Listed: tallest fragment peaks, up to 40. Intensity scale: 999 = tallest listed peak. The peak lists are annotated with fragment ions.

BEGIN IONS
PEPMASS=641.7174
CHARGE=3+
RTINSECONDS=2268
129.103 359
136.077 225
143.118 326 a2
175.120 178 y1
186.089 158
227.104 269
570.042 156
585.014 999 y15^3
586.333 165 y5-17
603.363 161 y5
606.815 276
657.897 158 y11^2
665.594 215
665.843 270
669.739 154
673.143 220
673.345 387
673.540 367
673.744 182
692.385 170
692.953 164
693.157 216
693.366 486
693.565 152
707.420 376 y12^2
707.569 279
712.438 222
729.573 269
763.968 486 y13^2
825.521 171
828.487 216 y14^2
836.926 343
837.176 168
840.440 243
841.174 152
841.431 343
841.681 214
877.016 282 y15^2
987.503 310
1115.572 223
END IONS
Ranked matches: {"GLPEIVIDLEKIKSNVR": "90%"}
Calculated mass: 1922.1201 Da
Mass error: +5.4 ppm
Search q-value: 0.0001
Protein: Alanine racemase (DEACI_3794, A0A8S0X205)
Residues: 2-18
Protein's organism: Acididesulfobacillus acetoxydans
Neutral mass: 1922.130 Da

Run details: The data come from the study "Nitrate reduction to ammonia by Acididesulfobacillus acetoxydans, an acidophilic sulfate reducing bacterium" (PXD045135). This one is from Acididesulfobacillus acetoxydans. Sample conditions: strain: DSM 29876; material: cells; medium: anoxic basal medium with glycerol and yeast extract; time: mid-exponential phase; treatment: sulfate as electron acceptor (20 mM sulfate). The protease here was trypsin. The spectra come from Orbitrap Exploris 480, and fragmentation was by HCD.